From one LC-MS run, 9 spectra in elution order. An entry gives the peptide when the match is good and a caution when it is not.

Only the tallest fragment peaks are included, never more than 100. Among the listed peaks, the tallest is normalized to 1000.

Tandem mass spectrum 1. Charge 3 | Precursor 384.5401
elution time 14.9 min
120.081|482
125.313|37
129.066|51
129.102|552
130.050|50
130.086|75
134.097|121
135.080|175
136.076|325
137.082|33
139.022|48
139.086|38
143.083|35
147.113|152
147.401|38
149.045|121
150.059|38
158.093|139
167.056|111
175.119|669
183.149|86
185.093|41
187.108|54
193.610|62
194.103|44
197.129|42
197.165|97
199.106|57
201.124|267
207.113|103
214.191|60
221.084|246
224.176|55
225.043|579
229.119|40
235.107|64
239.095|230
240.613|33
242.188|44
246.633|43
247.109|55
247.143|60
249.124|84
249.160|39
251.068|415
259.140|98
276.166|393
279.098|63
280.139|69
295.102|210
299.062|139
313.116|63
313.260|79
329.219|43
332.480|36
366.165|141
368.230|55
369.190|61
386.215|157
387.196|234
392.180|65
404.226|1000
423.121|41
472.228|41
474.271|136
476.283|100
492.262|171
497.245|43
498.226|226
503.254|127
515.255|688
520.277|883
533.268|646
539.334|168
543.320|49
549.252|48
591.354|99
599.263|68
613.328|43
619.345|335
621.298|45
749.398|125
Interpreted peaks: imm Y = 136.076, y1-NH3 = 158.093, y1 = 175.119, y3-H2O^2 = 193.610, y3-NH3^2 = 194.103, internal-VE-CO = 201.124, a2 = 214.191, b2-H2O = 224.176, internal-VE = 229.119, b2 = 242.188, y2-NH3 = 259.140, y2 = 276.166, internal-YD = 279.098, y3-H2O = 386.215, y3-NH3 = 387.196, internal-IYD = 392.180, y3 = 404.226, b4-NH3 = 503.254, y4-H2O = 515.255, b4 = 520.277, y4 = 533.268, a5 = 591.354, b5 = 619.345
Proposed sequence: KIYDVEQTR 99%

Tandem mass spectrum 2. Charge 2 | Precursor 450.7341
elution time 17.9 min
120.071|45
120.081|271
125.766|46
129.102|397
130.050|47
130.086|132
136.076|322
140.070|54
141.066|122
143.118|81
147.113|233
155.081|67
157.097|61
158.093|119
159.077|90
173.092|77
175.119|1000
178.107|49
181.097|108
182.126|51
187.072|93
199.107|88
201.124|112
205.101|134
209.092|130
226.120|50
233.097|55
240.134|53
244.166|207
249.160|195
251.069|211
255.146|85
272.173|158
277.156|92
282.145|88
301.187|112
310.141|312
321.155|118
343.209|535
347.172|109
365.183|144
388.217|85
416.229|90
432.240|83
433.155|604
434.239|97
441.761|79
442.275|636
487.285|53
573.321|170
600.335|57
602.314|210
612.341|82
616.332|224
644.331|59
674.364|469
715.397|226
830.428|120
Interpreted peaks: y1-NH3 = 158.093, y1 = 175.119, a2 = 199.107, b2-H2O = 209.092, y2-NH3 = 255.146, y2 = 272.173, b3-H2O = 310.141, y3 = 343.209, y4 = 442.275, y5 = 573.321, y6 = 674.364
Proposed sequence: EPTMVAPR 99%
Probably co-isolated: ADVDISGPK [z=2] - y1 = 147.113, b2 = 187.072, y2 = 244.166, y3 = 301.187, y4 = 388.217, y6 = 616.332, y7 = 715.397, y8 = 830.428

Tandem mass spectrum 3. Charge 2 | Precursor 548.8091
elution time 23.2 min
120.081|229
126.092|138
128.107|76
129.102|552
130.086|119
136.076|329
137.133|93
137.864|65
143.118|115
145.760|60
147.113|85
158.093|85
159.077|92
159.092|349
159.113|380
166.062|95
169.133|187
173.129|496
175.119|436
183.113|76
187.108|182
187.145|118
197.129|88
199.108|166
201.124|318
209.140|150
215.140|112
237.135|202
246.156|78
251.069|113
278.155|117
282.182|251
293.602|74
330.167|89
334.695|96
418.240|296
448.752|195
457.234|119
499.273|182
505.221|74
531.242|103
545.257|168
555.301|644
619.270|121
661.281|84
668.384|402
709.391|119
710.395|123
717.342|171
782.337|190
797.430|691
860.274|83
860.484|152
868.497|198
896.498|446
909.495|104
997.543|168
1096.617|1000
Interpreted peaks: y1-NH3 = 158.093, internal-VS-CO = 159.113, a2 = 173.129, y1 = 175.119, b2-H2O = 183.113, internal-VS = 187.108, b2 = 201.124, y5^2 = 278.155, b3-H2O = 282.182, internal-TVE = 330.167, y6^2 = 334.695, y4 = 418.240, y8^2 = 448.752, y9^2 = 499.273, y5 = 555.301, y6 = 668.384, y7 = 797.430, y8 = 896.498, y9 = 997.543, precursor = 1096.617
Proposed sequence: VTVEIHGVSR 99%

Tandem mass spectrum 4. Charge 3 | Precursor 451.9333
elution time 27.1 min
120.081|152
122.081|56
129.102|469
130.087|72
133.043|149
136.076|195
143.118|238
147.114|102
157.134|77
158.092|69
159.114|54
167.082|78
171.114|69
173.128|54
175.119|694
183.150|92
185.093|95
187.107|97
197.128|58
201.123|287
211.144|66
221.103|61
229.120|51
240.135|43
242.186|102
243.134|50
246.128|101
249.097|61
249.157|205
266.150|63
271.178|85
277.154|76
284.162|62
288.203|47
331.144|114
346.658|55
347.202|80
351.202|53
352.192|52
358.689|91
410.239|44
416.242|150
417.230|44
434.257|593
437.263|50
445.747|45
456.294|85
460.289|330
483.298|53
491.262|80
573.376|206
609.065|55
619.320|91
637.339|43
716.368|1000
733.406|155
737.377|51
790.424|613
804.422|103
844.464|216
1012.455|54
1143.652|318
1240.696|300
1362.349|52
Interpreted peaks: y1-NH3 = 158.092, y1 = 175.119, a2 = 183.150, b2 = 211.144, y5^2 = 246.128, internal-PSV-H2O = 266.150, internal-PSV = 284.162, y8^2 = 358.689, y5 = 491.262, y7 = 619.320, y8 = 716.368, y9 = 844.464, y12 = 1143.652, y13 = 1240.696
Proposed sequence: LPSVLKPGASAASR 99%
Probably co-isolated: IGC[+57.0215]IITAR [z=2] - b2 = 171.114, b3 = 331.144, y3 = 347.202, y4 = 460.289, y5 = 573.376, y6 = 733.406, y7 = 790.424

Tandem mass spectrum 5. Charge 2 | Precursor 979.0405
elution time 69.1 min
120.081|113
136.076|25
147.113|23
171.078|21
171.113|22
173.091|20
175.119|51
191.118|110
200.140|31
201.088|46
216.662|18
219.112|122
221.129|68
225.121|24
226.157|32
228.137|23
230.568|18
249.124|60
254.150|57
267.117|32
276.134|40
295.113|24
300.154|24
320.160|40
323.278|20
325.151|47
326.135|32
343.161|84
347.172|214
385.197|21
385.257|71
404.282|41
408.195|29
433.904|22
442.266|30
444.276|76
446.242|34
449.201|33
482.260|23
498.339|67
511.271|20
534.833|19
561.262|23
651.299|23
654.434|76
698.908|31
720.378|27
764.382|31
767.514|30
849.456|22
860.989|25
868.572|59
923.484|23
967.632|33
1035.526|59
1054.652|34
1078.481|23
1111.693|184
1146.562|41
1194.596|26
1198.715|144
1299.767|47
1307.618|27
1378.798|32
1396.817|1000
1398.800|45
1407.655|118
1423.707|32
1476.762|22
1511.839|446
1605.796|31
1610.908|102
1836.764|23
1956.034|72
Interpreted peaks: imm F = 120.081, internal-LG = 171.113, y1 = 175.119, a2 = 191.118, internal-QV-CO = 200.140, b2 = 219.112, internal-QV = 228.137, internal-FQ = 276.134, internal-QVD = 343.161, b3 = 347.172, y3 = 385.257, b4 = 446.242, y4 = 498.339, b5 = 561.262, y6 = 654.434, y14^2 = 698.908, y7 = 767.514, y17-H2O^2 = 860.989, y8 = 868.572, y9 = 967.632, y10 = 1054.652, y11 = 1111.693, y12 = 1198.715, y13 = 1299.767, y14-H2O = 1378.798, y14 = 1396.817, y15 = 1511.839, y16 = 1610.908
Proposed sequence: AFQVDPTSGSVTLGVLPLR 99%

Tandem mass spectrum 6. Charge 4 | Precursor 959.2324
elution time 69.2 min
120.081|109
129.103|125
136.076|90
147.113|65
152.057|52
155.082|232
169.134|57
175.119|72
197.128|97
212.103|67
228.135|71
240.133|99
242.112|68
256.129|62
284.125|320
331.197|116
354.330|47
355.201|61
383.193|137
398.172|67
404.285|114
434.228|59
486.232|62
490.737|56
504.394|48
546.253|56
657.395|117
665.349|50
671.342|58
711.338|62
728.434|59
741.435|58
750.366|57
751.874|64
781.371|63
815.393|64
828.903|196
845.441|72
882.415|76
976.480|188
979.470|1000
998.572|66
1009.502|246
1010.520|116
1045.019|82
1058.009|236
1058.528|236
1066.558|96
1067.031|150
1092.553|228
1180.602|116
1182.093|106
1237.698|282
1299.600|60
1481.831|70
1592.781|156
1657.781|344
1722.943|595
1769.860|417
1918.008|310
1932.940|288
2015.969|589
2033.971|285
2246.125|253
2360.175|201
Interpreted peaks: imm F = 120.081, y1-H2O = 129.103, imm Y = 136.076, y1 = 147.113, internal-PG = 155.082, internal-NP = 212.103, internal-LN = 228.135, internal-PGE = 284.125, internal-PGEV = 383.193, y4 = 434.228, internal-PTAFE = 546.253, y7 = 781.371, b15^2 = 828.903, y8 = 882.415, y9 = 979.470, b10 = 998.572, b19-H2O^2 = 1058.009, b19-NH3^2 = 1058.528, b19^2 = 1067.031, y10 = 1092.553, b21^2 = 1180.602, b15-CH4SO = 1592.781, b16 = 1769.860, b17 = 1932.940, b18-H2O = 2015.969, b18 = 2033.971, b20 = 2246.125, b21 = 2360.175
Proposed sequence: LGTIRPSSSVM[+15.9949]NMHEIYTVLNPGEVLPTAFEASEK 50%; or LGTIRPSSSVMNM[+15.9949]HEIYTVLNPGEVLPTAFEASEK 35%

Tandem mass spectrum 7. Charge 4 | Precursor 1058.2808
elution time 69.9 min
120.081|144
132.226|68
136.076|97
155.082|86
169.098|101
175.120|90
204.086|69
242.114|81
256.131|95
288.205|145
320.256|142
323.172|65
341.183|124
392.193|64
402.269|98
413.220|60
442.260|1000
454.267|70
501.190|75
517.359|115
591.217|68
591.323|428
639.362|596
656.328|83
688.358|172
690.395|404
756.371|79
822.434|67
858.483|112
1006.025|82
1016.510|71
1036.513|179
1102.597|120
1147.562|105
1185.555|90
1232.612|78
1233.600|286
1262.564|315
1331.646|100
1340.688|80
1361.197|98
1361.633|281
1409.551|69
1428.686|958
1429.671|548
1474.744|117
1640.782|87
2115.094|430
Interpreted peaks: imm F = 120.081, imm Y = 136.076, y1 = 175.120, b2 = 242.114, internal-PGT = 256.131, b3-H2O = 323.172, b3 = 341.183, internal-PAPF = 413.220, b4 = 454.267, b5 = 591.323, b6 = 690.395, y6 = 756.371, b8 = 858.483, b10 = 1102.597, y22^2 = 1232.612, y11 = 1331.646, b13-NH3 = 1340.688, y12 = 1428.686, y14 = 1640.782
Proposed sequence: [+42.0106]-AQVLHVPAPFPGTPGPASPPAFPAKDPDPPYSVETPYGYR 90%

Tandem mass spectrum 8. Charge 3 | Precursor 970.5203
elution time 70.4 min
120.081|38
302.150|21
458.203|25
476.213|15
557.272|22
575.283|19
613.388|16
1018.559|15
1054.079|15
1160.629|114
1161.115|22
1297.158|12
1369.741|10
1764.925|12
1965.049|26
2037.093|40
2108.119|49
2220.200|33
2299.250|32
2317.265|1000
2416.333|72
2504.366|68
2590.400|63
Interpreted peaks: imm F = 120.081, b3-H2O = 302.150, b5-H2O = 476.213, b6-H2O = 575.283, y20^2 = 1018.559, y21^2 = 1054.079, y11-H2O = 1160.629, y17 = 1764.925, y19 = 1965.049, y22 = 2220.200, y23-H2O = 2299.250, y23 = 2317.265, y24 = 2416.333, y26 = 2590.400
Proposed sequence: ATFSSVPLAASISAVSLEVAQPGPSNRPR 90%

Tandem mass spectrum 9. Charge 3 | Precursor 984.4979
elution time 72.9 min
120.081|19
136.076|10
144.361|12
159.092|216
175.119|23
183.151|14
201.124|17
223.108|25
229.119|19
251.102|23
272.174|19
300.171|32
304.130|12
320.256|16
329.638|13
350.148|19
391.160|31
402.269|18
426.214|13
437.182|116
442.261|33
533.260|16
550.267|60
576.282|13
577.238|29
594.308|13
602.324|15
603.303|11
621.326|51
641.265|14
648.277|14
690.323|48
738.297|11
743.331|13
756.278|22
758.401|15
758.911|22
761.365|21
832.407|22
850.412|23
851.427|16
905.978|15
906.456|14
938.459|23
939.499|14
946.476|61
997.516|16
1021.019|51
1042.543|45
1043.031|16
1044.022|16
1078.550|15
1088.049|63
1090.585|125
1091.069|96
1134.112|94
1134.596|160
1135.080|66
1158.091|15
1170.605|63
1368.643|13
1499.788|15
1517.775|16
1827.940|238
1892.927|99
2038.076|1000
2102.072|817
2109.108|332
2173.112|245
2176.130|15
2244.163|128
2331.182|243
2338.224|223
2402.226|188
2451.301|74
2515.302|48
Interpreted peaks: imm Y = 136.076, imm W = 159.092, y1 = 175.119, internal-LS = 201.124, a2 = 223.108, b2 = 251.102, internal-WL-CO = 272.174, internal-WL = 300.171, internal-YW = 350.148, b3 = 437.182, b4 = 550.267, b5-H2O = 603.303, y5 = 621.326, b6-H2O = 690.323, y13^2 = 758.911, b7-H2O = 761.365, b8-H2O = 832.407, b8 = 850.412, y16^2 = 946.476, b10-H2O = 1042.543, y18-NH3^2 = 1043.031, y19-NH3^2 = 1078.550, y9 = 1090.585, y13-NH3 = 1499.788, y16-CH4SO = 1827.940, y18-CH4SO = 2038.076, y18 = 2102.072, y19-CH4SO = 2109.108, y19 = 2173.112, y20 = 2244.163, b21 = 2331.182, y22-CH4SO = 2338.224, y22 = 2402.226, y23-CH4SO = 2451.301, y23 = 2515.302
Proposed sequence: SYWLASAAPLPM[+15.9949]MPLSEEAIRPYVSR 50%; or SYWLASAAPLPMM[+15.9949]PLSEEAIRPYVSR 40%

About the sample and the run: This sample is of Homo sapiens origin. FFPE kidney sections; glomeruli laser-microdissected, heat-extracted in Tris/zwittergent, reduced (TCEP), alkylated, trypsin/LysC digested; nanoLC C18 80-min gradient, DDA on Orbitrap Exploris 480 or Q Exactive HF. Sample conditions: material: laser-microdissected glomeruli (FFPE kidney biopsy). Protease used: trypsin.